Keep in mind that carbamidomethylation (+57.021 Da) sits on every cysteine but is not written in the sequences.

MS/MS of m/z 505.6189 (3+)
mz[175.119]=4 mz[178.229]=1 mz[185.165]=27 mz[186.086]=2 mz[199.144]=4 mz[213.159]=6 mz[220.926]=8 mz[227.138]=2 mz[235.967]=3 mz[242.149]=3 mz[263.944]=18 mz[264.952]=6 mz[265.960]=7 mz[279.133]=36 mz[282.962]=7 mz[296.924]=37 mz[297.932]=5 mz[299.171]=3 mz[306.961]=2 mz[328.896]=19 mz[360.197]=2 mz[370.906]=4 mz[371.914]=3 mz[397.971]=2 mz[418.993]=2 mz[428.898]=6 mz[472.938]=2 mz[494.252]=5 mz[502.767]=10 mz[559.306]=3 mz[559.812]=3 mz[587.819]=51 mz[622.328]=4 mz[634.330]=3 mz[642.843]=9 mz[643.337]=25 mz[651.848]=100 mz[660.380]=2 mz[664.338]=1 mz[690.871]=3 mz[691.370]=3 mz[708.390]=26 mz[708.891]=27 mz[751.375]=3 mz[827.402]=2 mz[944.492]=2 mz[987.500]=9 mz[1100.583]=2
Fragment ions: 175.119 -> y1 +R | 360.197 -> y3 +NA | 622.328 -> y5 +YV | 751.375 -> y6 +E | 502.767 -> y8++ +PR | 559.306 -> y9++ +L | 587.819 -> y10++ +G | 651.848 -> y11++ +Q | 708.390 -> y12++ +L | 213.159 -> b2 +VL | 987.500 -> y8-NH3 | 494.252 -> y8-NH3++ | 1100.583 -> y9-NH3 | 642.843 -> y11-H2O++ | 643.337 -> y11-NH3++ | 185.165 -> a2 | 186.086 -> internal QG | 242.149 -> internal LQ | 299.171 -> internal LQG | 559.812 -> y9++ isotope | 708.891 -> y12++ isotope
Best candidate: VLQGLPREYVNAR, 99%
PTMs: none | Calculated mass: 1513.8365 Da | Share of listed intensity explained: 63% | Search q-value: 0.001 | From protein: Receptor tyrosine-protein kinase erbB-2 (ERBB2, P04626) | Taxon: Homo sapiens | Order not fixed by the main ion series: P6-R7, Y9-V10, N11-A12

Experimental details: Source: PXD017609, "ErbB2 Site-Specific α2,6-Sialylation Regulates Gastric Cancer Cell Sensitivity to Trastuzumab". In terms of species, the sample is from Homo sapiens. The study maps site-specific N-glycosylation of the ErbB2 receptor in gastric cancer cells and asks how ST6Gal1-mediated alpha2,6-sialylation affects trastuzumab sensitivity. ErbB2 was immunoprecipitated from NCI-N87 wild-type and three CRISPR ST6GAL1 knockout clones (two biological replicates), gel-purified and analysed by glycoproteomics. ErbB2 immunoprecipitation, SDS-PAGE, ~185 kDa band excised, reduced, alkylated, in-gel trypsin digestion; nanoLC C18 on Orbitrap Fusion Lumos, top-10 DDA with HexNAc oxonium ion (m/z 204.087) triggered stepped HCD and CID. Sample details: material: ErbB2 immunoprecipitate, gel band. Peptides were generated by digestion with trypsin. Which fragmentation method? HCD.